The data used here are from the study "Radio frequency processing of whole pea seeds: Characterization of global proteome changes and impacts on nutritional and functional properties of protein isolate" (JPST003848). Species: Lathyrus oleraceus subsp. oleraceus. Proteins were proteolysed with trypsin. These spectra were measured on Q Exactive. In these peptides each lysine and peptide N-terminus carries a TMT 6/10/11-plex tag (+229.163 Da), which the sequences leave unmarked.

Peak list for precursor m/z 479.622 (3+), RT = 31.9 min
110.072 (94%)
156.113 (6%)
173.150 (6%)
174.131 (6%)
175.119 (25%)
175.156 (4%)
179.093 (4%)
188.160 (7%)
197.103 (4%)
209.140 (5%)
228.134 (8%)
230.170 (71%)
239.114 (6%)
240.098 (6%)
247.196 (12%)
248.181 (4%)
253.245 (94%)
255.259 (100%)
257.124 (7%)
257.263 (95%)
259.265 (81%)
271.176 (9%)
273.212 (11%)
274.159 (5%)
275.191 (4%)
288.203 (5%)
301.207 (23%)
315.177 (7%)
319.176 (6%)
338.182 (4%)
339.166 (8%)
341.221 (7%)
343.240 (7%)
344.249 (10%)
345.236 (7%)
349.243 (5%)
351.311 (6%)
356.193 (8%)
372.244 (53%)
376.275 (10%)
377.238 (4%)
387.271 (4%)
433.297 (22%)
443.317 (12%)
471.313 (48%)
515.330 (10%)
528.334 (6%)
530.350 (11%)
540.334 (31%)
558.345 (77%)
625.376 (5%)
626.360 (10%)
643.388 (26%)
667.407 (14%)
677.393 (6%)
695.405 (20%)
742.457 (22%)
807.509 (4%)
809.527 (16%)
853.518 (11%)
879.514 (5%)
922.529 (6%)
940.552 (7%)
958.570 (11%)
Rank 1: AAVSHVQQVLR (99%)
Elemental formula: C60[13C]4H110N19[15N]O17 | Bonds covered: 10 of 10 | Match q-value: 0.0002
Identified fragments: imm(H) 110.072, y1 175.119, int VQ 228.134, tag ion 230.170, int QQ 257.124, y2-NH3 271.176, a1 273.212, y2 288.203, b1 301.207, a2 344.249, int VQQ 356.193, b2 372.244, y3 387.271, a3 443.317, b3 471.313, y4 515.330, a4 530.350, b4-H2O 540.334, b4 558.345, y5-NH3 626.360, y5 643.388, a5 667.407, b5-H2O 677.393, b5 695.405, y6 742.457, y7 879.514, b7 922.529